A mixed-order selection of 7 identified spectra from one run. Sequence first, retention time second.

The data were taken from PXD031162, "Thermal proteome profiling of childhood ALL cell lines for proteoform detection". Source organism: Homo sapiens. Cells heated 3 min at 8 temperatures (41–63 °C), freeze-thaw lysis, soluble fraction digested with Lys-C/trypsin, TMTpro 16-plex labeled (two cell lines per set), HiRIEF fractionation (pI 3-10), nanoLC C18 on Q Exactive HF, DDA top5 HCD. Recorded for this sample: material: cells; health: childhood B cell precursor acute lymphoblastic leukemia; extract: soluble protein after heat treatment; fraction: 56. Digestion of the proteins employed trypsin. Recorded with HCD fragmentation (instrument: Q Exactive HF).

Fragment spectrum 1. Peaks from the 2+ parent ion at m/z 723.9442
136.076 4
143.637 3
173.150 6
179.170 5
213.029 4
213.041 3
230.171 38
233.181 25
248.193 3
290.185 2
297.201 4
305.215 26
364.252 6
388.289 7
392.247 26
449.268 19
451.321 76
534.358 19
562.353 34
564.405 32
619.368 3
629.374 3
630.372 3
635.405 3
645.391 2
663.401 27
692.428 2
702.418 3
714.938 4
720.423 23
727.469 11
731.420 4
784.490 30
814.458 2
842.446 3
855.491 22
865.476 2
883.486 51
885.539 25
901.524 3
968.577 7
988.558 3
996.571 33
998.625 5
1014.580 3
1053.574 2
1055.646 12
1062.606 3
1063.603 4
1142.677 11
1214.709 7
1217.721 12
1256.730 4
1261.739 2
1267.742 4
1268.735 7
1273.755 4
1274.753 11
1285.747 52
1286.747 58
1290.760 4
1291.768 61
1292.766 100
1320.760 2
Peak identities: 136.076 -> imm. Y, 305.215 -> tag ion, 364.252 -> a1, 392.247 -> b1, 449.268 -> b2, 451.321 -> y1, 534.358 -> a3, 562.353 -> b3, 564.405 -> y2, 635.405 -> a4, 645.391 -> b4-H2O, 663.401 -> b4, 692.428 -> a5, 702.418 -> b5-H2O, 714.938 -> parent-H2O 2+, 720.423 -> b5, 727.469 -> y3, 784.490 -> y4, 855.491 -> a6, 865.476 -> b6-H2O, 883.486 -> b6, 885.539 -> y5, 968.577 -> a7, 996.571 -> b7, 998.625 -> y6, 1055.646 -> y7
Putative peptide: (+304.21)-SGLTGYIK(+304.21)
Estimated confidence: near certain
Recorded at 37.4 min

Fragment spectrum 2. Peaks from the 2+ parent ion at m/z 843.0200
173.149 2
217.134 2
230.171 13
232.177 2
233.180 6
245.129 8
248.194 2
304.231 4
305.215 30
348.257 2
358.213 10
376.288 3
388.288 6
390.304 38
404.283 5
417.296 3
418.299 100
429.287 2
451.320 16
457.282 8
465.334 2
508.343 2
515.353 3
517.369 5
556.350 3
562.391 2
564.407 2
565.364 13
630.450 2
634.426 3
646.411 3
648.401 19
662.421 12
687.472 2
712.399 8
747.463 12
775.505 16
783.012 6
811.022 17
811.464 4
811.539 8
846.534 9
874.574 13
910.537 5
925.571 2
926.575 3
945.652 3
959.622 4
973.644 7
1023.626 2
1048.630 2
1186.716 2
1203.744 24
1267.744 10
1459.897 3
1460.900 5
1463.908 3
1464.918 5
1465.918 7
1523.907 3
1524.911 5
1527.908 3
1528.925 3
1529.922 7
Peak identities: 217.134 -> int. PF-CO, 245.129 -> int. PF, 305.215 -> tag ion, 358.213 -> int. PFI, 390.304 -> a1, 418.299 -> b1, 451.320 -> y1, 457.282 -> int. PFIV, 515.353 -> b2, 556.350 -> int. PFIVV, 565.364 -> y2, 634.426 -> a3, 648.401 -> y3-CH4SO, 662.421 -> b3, 712.399 -> y3, 775.505 -> b4, 811.022 -> parent-CH4SO 2+, 811.464 -> y4, 846.534 -> y5-CH4SO, 874.574 -> b5, 910.537 -> y5, 945.652 -> a6, 959.622 -> y6-CH4SO, 973.644 -> b6, 1023.626 -> y6, 1203.744 -> y8-CH4SO, 1267.744 -> y8
Putative peptide: (+304.21)-LPFIVVM(+15.99)NK(+304.21)
Estimated confidence: near certain
Recorded at 50.9 min

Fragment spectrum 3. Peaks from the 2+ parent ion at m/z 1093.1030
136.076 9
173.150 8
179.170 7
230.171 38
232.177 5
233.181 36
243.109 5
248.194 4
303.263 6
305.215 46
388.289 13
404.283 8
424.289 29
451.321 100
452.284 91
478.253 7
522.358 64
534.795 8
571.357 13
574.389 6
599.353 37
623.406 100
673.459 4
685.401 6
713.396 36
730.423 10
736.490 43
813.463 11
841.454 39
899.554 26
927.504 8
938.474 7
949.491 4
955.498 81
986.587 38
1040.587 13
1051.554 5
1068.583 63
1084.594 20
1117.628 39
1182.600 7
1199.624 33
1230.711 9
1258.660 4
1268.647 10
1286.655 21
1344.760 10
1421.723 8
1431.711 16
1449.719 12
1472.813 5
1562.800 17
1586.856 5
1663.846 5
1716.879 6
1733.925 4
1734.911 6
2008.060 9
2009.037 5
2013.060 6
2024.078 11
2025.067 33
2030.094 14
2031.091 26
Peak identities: 136.076 -> imm. Y, 243.109 -> int. NQ, 305.215 -> tag ion, 424.289 -> a1, 451.321 -> y1, 452.284 -> b1, 522.358 -> y2, 571.357 -> a2, 599.353 -> b2, 623.406 -> y3, 685.401 -> a3, 713.396 -> b3, 736.490 -> y4, 813.463 -> a4, 841.454 -> b4, 899.554 -> y5, 927.504 -> a5, 938.474 -> b5-NH3, 955.498 -> b5, 986.587 -> y6, 1040.587 -> a6, 1051.554 -> b6-NH3, 1068.583 -> b6, 1084.594 -> parent-NH3 2+, 1117.628 -> y7, 1182.600 -> b7-NH3, 1199.624 -> b7, 1230.711 -> y8, 1258.660 -> a8, 1268.647 -> b8-H2O, 1286.655 -> b8, 1344.760 -> y9, 1421.723 -> a9, 1431.711 -> b9-H2O, 1449.719 -> b9, 1472.813 -> y10, 1562.800 -> b10, 1586.856 -> y11, 1663.846 -> b11, 1716.879 -> b12-H2O, 1733.925 -> y12
Putative peptide: (+304.21)-FFNQNIMSYITAK(+304.21)
Estimated confidence: near certain
Recorded at 55.2 min

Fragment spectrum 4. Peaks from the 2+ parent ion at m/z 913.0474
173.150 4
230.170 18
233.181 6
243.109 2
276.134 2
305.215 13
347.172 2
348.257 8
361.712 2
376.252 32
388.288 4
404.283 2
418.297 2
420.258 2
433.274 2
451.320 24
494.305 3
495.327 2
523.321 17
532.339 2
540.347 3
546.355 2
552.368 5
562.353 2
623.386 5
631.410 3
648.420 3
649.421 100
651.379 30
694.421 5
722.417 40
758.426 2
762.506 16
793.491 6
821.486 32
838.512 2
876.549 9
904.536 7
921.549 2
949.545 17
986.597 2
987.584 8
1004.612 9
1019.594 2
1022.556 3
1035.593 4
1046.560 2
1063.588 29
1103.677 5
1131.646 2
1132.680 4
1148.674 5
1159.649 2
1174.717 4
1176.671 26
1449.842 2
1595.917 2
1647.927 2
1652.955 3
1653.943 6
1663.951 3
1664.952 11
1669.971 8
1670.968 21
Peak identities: 243.109 -> int. QN, 276.134 -> int. FQ, 305.215 -> tag ion, 347.172 -> int. FQA, 348.257 -> a1, 376.252 -> b1, 451.320 -> y1, 495.327 -> a2, 523.321 -> b2, 552.368 -> y2, 623.386 -> a3, 631.410 -> y3-H2O, 649.421 -> y3, 651.379 -> b3, 694.421 -> a4, 722.417 -> b4, 762.506 -> y4, 793.491 -> a5, 821.486 -> b5, 876.549 -> y5, 904.536 -> parent-NH3 2+, 921.549 -> a6, 949.545 -> b6, 986.597 -> y6-H2O, 987.584 -> y6-NH3, 1004.612 -> y6, 1035.593 -> a7, 1046.560 -> b7-NH3, 1063.588 -> b7, 1103.677 -> y7, 1148.674 -> a8, 1159.649 -> b8-NH3, 1174.717 -> y8, 1176.671 -> b8, 1449.842 -> y10
Putative peptide: (+304.21)-AFQAVQNLPTK(+304.21)
Estimated confidence: near certain
Recorded at 40.5 min

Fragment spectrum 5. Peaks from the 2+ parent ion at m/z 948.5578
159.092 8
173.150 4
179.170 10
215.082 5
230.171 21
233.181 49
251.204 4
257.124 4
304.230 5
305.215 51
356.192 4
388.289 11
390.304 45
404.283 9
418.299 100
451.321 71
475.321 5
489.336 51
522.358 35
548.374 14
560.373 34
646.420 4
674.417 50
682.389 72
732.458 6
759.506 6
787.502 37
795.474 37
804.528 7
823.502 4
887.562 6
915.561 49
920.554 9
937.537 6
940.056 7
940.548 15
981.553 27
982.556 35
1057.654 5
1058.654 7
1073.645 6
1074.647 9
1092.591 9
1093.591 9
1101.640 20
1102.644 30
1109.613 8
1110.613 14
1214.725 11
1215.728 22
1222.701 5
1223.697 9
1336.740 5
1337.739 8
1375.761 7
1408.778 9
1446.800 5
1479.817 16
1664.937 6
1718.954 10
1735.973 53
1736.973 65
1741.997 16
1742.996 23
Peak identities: 159.092 -> imm. W, 257.124 -> int. AAN, 305.215 -> tag ion, 356.192 -> int. NLQ, 390.304 -> a1, 418.299 -> b1, 451.321 -> y1, 489.336 -> b2, 522.358 -> y2, 560.373 -> b3, 646.420 -> a4, 674.417 -> b4, 682.389 -> y3, 759.506 -> a5, 787.502 -> b5, 795.474 -> y4, 887.562 -> a6, 915.561 -> b6, 981.553 -> y5, 1073.645 -> a7, 1092.591 -> y6-NH3, 1093.591 -> y6-NH3 13C, 1101.640 -> b7, 1109.613 -> y6, 1214.725 -> b8, 1222.701 -> y7, 1336.740 -> y8
Putative peptide: (+304.21)-IAANLQWIC(+57.02)AK(+304.21)
Estimated confidence: near certain
Recorded at 49.7 min

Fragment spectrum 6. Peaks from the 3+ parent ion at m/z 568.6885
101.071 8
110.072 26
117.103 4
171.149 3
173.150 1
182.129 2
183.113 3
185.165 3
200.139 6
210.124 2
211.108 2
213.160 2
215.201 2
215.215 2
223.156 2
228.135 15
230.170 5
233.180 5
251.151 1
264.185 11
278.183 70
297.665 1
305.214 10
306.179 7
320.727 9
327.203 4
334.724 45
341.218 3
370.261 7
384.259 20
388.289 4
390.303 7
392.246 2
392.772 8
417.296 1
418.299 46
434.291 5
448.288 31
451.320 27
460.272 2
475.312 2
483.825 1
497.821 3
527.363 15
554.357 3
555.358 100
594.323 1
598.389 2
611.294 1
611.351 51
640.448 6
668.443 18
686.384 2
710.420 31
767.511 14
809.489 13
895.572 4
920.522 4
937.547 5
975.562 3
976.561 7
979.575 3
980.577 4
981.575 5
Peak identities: 101.071 -> imm. Q, 110.072 -> imm. H, 185.165 -> int. IV-CO, 200.139 -> int. VQ-CO, 213.160 -> int. IV, 223.156 -> int. HI-CO, 228.135 -> int. VQ, 251.151 -> int. HI, 278.183 -> b2 2+, 297.665 -> y2-NH3 2+, 305.214 -> tag ion, 306.179 -> y2 2+, 327.203 -> int. VQV, 334.724 -> b3 2+, 341.218 -> int. IVQ, 384.259 -> b4 2+, 390.303 -> a1, 418.299 -> b1, 434.291 -> y1-NH3, 448.288 -> b5 2+, 451.320 -> y1, 497.821 -> b6 2+, 527.363 -> a2, 555.358 -> b2, 594.323 -> y2-NH3, 611.351 -> y2, 640.448 -> a3, 668.443 -> b3, 710.420 -> y3, 767.511 -> b4, 809.489 -> y4, 895.572 -> b5, 920.522 -> y5-NH3, 937.547 -> y5
Putative peptide: (+304.21)-LHIVQVVC(+57.02)K(+304.21)
Estimated confidence: near certain
Recorded at 36.6 min

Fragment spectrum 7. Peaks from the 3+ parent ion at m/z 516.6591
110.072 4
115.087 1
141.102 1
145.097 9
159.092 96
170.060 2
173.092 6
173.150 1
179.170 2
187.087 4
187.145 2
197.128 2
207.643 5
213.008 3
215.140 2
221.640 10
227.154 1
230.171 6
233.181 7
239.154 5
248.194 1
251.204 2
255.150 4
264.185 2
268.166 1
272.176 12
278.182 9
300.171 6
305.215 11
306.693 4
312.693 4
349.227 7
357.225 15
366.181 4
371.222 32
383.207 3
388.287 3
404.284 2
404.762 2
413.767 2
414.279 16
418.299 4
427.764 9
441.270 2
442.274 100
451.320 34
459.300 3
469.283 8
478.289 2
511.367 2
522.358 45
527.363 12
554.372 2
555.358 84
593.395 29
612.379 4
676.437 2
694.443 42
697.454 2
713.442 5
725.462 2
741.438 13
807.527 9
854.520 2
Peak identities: 110.072 -> imm. H, 145.097 -> int. TA-CO, 159.092 -> imm. W, 173.092 -> int. TA, 187.145 -> int. IT-CO, 197.128 -> int. IT-H2O, 215.140 -> int. IT, 221.640 -> b1 2+, 272.176 -> int. IW-CO, 278.182 -> b2 2+, 300.171 -> int. IW, 305.215 -> tag ion, 371.222 -> b3 2+, 414.279 -> a1, 427.764 -> b4 2+, 442.274 -> b1, 451.320 -> y1, 469.283 -> b5-H2O 2+, 478.289 -> b5 2+, 522.358 -> y2, 527.363 -> a2, 555.358 -> b2, 593.395 -> y3, 676.437 -> y4-H2O, 694.443 -> y4, 713.442 -> a3, 741.438 -> b3, 807.527 -> y5, 854.520 -> b4
Putative peptide: (+304.21)-HIWITAAK(+304.21)
Estimated confidence: near certain
Recorded at 33.9 min